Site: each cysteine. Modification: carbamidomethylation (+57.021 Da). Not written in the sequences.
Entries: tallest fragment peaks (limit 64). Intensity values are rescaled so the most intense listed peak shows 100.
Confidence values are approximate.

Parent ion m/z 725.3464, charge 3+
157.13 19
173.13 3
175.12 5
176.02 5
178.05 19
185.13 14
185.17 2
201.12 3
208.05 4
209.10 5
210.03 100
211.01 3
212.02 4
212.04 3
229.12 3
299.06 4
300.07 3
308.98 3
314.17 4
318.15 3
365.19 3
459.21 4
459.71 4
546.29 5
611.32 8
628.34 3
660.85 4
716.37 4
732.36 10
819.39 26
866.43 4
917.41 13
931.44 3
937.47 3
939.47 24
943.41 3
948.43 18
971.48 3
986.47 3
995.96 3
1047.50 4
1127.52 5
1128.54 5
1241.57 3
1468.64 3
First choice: ALEVGVHCFNVESGEELER, probability 0.99
Modifications: only the fixed ones
Precursor mass error: +2.9 ppm
Share of listed intensity explained: 32%
Cleavages seen: 10 of 18
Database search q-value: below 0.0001
Taxon: Pseudomonas aeruginosa
Labelled peaks: 157.13 -> a2, 175.12 -> y1, 185.13 -> b2, 314.17 -> b3, 546.29 -> y4, 732.36 -> y6, 819.39 -> y7, 866.43 -> b8, 948.43 -> y8, 1047.50 -> y9, 1127.52 -> b10, 1128.54 -> b10 M+1, 1468.64 -> y12

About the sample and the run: Organism of origin: Pseudomonas aeruginosa PAO1. The sample: strain: PAO1; material: cell lysate; medium: iron-starvation medium. The sample was digested using trypsin. The instrument was Q Exactive.